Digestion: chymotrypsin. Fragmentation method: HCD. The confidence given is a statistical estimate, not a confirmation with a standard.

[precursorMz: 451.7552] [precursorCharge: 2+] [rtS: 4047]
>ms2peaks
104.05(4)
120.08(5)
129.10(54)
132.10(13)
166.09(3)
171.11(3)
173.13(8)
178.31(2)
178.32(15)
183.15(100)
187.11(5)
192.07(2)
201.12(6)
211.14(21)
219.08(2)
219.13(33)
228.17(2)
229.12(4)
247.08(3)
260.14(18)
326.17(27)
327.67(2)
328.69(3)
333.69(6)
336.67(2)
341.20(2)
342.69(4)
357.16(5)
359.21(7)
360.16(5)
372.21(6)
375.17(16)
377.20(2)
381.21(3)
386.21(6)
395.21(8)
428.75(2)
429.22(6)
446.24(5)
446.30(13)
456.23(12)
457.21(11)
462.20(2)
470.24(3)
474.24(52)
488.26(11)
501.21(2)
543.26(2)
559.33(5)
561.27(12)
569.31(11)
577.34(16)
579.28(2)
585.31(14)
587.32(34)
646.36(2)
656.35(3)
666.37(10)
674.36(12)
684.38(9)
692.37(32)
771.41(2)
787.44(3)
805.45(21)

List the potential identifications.
- PLDMKVSL (prob. 0.99)

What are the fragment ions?
imm. M	104.05
y1	132.10
a2	183.15
VS internal	187.11
y2-H2O	201.12
b2	211.14
DM-CO internal	219.08
y2	219.13
KV internal	228.17
LD internal	229.12
DM internal	247.08
MK internal	260.14
b3	326.17
b6-H2O^2+	333.69
b6^2+	342.69
MKV internal	359.21
LDM internal	360.16
DMK internal	375.17
b7-H2O^2+	377.20
b7^2+	386.21
a4	429.22
MKVS internal	446.24
y4	446.30
b4	457.21
DMKV internal	474.24
LDMK internal	488.26
y5-H2O	559.33
y5	577.34
b5	585.31
b6-H2O	666.37
y6-H2O	674.36
b6	684.38
y6	692.37
b7	771.41
y7-H2O	787.44
y7	805.45

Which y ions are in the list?
y1, y2, y4, y5, y6 and y7.

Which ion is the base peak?
m/z 183.15 is a2: the first 2 residues (PL), charge 1+, minus CO.

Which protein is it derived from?
Pancreatic secretory granule membrane major glycoprotein GP2 (GP2, P55259), residues 323 to 330; it is shared, with other genes numbering 1.